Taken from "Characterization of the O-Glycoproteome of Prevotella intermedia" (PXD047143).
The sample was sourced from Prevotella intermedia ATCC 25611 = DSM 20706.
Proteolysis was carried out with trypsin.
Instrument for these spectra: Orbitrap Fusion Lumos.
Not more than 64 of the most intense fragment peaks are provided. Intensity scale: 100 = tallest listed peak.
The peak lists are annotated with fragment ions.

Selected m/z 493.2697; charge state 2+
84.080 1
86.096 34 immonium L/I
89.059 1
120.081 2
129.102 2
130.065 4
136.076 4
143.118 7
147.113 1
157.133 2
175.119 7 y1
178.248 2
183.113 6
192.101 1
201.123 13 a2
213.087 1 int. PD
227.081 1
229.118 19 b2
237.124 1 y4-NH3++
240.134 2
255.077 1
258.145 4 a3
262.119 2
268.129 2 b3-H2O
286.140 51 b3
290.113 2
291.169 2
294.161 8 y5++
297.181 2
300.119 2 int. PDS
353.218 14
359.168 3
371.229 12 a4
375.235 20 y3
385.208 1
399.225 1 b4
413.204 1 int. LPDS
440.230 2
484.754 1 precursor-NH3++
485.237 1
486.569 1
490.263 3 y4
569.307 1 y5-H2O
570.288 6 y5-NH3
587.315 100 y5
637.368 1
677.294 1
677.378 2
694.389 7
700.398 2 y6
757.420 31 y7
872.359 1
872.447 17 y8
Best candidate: LDGLPDSIR (confidence 99%)
Modifications: none | Chemical formula: C42H72N12O15 | Theoretical neutral mass: 984.5240 Da | Precursor mass error: +0.8 ppm | Bonds covered: 7 of 8 | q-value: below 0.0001